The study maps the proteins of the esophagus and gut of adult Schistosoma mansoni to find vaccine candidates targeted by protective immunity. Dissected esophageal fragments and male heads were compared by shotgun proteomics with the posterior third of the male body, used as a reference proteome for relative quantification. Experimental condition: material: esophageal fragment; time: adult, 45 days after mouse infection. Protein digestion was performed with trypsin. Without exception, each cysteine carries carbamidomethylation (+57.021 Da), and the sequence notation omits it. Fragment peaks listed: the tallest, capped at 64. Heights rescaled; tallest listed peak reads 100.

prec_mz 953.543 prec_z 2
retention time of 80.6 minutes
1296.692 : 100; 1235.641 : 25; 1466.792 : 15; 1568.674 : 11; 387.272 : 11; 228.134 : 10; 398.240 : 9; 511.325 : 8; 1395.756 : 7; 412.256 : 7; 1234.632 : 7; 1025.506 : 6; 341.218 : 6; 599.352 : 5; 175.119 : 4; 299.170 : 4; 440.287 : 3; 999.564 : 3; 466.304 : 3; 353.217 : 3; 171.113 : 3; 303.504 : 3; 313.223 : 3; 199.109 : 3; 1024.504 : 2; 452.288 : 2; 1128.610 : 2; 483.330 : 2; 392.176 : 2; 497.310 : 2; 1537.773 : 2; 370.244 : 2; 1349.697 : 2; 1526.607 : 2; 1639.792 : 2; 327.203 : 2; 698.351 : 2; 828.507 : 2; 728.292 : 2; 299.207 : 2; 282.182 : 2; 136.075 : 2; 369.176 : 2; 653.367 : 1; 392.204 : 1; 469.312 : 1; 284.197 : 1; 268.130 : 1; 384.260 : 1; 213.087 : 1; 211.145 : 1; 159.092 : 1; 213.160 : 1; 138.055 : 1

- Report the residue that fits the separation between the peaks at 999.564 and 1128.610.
  They sit 129.046 apart, and that matches glutamate (E) (residue mass 129.043).

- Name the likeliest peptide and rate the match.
  * GGLIVAVPAETLWPDVLR (confidence 99%)

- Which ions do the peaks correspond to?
  1296.692 -> y11+; 1466.792 -> y13+; 387.272 -> y3+; 228.134 -> b3+; 511.325 -> b6+; 1395.756 -> y12+; 341.218 -> b4+; 599.352 -> y5+; 175.119 -> y1+; 440.287 -> b5+; 999.564 -> y8+; 171.113 -> internal GL; 313.223 -> a4+; 1128.610 -> y9+; 483.330 -> a6+; 370.244 -> y3-NH3+; 698.351 -> internal PAETLW; 284.197 -> internal GLI; 213.087 -> internal PD; 159.092 -> Imm-W; 213.160 -> internal IV